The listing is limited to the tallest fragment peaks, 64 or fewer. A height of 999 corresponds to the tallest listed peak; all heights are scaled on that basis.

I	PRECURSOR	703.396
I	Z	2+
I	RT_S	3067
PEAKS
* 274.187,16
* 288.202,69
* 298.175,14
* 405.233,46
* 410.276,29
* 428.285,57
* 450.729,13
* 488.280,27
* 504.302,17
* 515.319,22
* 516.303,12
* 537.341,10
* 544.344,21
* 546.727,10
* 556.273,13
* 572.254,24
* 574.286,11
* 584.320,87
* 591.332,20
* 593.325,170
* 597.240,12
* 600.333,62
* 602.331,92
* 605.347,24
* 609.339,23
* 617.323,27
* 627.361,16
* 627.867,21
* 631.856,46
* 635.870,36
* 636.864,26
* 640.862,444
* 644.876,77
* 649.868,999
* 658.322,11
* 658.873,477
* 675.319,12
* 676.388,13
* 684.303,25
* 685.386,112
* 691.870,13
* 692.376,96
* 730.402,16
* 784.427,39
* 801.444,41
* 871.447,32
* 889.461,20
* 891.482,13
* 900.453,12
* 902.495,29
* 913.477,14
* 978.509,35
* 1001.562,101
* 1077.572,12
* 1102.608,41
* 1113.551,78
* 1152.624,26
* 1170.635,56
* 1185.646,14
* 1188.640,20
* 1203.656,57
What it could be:
1. KVTVSGGTATVTTIA, probability 99%
Formula: C60H108N16O22; Calculated monoisotopic mass: 1404.7824 Da; Share of listed intensity explained: 58%; Bond coverage: 10 of 14; Observed mass: 1404.777 Da; Cleavage: one end was not made by the enzyme; Stretches of unproven order: K1-T3, G6-T8
Fragment annotation:
mz,ion
649.868,b14-H2O 2+
658.873,b14 2+
593.325,b13-H2O 2+
1001.562,b11
602.331,b13 2+
428.285,b4
1203.656,b13
405.233,y4
1102.608,b12
801.444,b9
978.509,y11
410.276,b4-H2O
902.495,b10
605.347,y6
515.319,b5
504.302,y5
730.402,b8
1185.646,b13-H2O
891.482,y10
676.388,y7
1077.572,y12

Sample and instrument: Proteolysis was carried out with trypsin. The spectra come from LTQ Orbitrap Velos, and fragmentation was by CID.